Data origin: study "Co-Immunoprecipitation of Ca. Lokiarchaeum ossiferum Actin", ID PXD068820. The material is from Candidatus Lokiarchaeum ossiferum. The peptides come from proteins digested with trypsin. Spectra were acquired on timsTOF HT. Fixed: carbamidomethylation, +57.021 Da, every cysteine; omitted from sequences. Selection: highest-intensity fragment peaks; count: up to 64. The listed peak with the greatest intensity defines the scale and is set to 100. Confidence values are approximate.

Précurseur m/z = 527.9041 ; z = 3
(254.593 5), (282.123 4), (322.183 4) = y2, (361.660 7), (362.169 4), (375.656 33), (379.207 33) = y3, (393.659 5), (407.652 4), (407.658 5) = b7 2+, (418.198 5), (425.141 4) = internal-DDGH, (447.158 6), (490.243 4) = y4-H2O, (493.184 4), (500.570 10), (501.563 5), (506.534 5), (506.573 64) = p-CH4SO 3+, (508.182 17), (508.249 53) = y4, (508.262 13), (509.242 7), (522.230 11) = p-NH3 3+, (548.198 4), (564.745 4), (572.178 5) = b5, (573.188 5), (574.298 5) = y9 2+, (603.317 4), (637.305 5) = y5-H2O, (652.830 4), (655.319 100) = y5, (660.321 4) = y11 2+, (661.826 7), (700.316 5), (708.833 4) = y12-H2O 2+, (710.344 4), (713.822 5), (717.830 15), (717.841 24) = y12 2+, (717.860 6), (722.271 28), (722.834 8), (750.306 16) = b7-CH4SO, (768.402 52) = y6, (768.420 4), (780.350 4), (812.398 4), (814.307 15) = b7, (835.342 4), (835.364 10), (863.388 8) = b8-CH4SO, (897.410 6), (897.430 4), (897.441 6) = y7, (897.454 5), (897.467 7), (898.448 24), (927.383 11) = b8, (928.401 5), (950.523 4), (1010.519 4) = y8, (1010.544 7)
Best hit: M[+15.9949]DDGHLEIFEGFR
Probability correct: 99%
Mods: oxidation on M1; Mass error: -1.6 ppm; Matched intensity: 58%; Protein: Glutamate dehydrogenase (NEF87_004432, A0ABY6HZ48); Protein positions: 47-59; Species: Candidatus Lokiarchaeum; Measured neutral mass: 1580.690 Da